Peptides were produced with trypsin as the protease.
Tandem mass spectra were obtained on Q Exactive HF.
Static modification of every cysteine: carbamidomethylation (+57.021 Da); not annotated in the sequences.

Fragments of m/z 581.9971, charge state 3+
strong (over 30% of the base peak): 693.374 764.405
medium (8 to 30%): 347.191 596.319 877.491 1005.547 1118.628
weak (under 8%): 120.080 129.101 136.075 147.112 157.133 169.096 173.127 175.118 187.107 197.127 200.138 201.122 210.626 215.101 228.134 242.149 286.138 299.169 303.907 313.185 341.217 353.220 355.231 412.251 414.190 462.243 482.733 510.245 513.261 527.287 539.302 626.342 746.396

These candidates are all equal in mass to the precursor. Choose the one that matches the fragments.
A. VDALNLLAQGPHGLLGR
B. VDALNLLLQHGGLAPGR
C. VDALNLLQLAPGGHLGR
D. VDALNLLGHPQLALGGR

Pick C, VDALNLLQLAPGGHLGR. Matched b and y ion counts: 7 for A, 8 for B, 13 for C and 7 for D.

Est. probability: 99%
Explained peaks: 169.096 int(AP), 175.118 y1+, 187.107 a2+, 200.138 int(LN-CO), 215.101 b2+, 228.134 int(LN), 242.149 int(LQ), 286.138 b3+, 299.169 int(ALN), 313.185 int(QLA), 341.217 int(LNL), 347.191 y7++, 355.231 int(LLQ), 412.251 int(ALNL), 414.190 int(DALN), 462.243 int(PGGHL), 513.261 b5+, 539.302 y5+, 596.319 y6+, 626.342 b6+, 693.374 y7+, 764.405 y8+, 877.491 y9+, 1005.547 y10+, 1118.628 y11+